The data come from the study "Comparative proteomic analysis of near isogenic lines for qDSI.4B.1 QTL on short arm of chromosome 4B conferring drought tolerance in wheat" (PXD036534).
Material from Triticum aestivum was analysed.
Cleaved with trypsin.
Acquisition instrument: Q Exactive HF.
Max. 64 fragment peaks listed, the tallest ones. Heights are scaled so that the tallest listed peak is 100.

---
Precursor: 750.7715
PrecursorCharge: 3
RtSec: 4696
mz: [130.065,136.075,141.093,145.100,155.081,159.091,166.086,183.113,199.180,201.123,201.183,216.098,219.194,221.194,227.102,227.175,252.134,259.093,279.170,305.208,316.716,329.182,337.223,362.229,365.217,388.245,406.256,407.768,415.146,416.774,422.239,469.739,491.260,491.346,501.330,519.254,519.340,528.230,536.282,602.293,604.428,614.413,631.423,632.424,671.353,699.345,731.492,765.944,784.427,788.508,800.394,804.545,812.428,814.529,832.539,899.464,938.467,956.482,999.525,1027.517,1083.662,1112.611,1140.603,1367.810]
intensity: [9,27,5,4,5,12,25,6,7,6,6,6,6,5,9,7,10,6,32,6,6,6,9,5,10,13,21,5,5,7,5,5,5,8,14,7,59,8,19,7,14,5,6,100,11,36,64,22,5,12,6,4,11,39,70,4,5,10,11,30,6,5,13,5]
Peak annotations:
| m/z | ion |
|---|---|
| 166.09 | y1 +F |
| 279.17 | y2 +L |
| 406.26 | b1 +(+304.21)-T |
| 519.34 | b2 +L |
| 632.42 | b3 +L |
| 731.49 | b4 +V |
| 832.54 | b5 +T |
| 1083.66 | b8 +PPG |
| 1367.81 | b11 +LGN |
| 501.33 | b2-18 |
| 614.41 | b3-18 |
| 814.53 | b5-18 |
| 491.35 | a2 |
| 604.43 | a3 |
| 804.55 | a5 |
| 155.08 | int PG |
| 183.11 | int VT-18 |
| 199.18 | int LL-28 |
| 201.12 | int VT |
| 216.10 | int SGA |
| 227.18 | int LL |
| 252.13 | int PPG |
| 329.18 | int ISGA |
| 365.22 | int PPGL |
| 422.24 | int PPGLG |
| 536.28 | int PPGLGN |
| 602.29 | int PGLGNY |
| 136.08 | Y immonium |
Ranking:
  (+304.21)-TLLVTPPGLGNYISGAILF (almost certain, 99%)
Modifications: an iTRAQ 8-plex tag on the N-terminus
Elemental formula: C100[13C]7H172N23[15N]O28
Calculated mass: 2249.2978 Da
Mass error: -2.3 ppm
Intensity explained: 64%
Bonds covered: 9 of 18
Neutral mass: 2249.293 Da
Peptide ends: one end was not made by the enzyme
Residues the ladder does not order: P6-G8, L9-N11, Y12-I17